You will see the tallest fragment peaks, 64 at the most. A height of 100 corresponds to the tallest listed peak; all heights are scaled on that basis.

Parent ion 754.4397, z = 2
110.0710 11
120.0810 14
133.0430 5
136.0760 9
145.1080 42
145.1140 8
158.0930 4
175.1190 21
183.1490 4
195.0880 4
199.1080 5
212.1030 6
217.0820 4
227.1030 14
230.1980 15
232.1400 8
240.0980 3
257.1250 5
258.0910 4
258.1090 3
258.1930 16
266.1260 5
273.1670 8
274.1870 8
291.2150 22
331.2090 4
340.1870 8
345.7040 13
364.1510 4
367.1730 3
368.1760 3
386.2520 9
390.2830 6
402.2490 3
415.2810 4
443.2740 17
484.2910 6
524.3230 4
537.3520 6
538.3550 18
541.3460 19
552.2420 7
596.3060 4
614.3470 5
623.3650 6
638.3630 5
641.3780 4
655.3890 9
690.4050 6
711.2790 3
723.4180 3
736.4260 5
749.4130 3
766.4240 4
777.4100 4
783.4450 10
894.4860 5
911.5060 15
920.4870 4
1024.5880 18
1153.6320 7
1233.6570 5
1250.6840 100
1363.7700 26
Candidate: [iTRAQ4plex]-LPELQQNPLVGR
Confidence: 0.99
Runners-up: none
Chemical formula: C64[13C]3H114N19[15N]O19
Theoretical neutral mass: 1506.8640 Da
Bonds covered: 10 of 11
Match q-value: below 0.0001
Source protein: Calcineurin subunit B type 2 (Ppp3r2, Q63811)
Species: Mus musculus
Matched peaks: 175.12 -> y1 | 232.14 -> y2 | 331.21 -> y3 | 541.35 -> y5 | 655.39 -> y6 | 783.45 -> y7 | 911.51 -> y8 | 1024.59 -> y9 | 1153.63 -> y10 | 1250.68 -> y11 | 258.19 -> b1 | 484.29 -> b3 | 158.09 -> y1-NH3 | 524.32 -> y5-NH3 | 638.36 -> y6-NH3 | 766.42 -> y7-NH3 | 894.49 -> y8-NH3 | 1233.66 -> y11-NH3 | 230.20 -> a1 | 199.11 -> internal PE-CO | 212.10 -> internal NP | 227.10 -> internal PE | 257.13 -> internal QQ | 340.19 -> internal PEL | 596.31 -> internal PELQQ | 145.11 -> cleaved tag

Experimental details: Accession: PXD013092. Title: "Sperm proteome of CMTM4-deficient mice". Sample origin: Mus musculus. Conditions of this sample: material: sperm; itraq mix: Cmtm4 knockout and wild type. The proteins had been digested by trypsin. Data acquired on Q Exactive.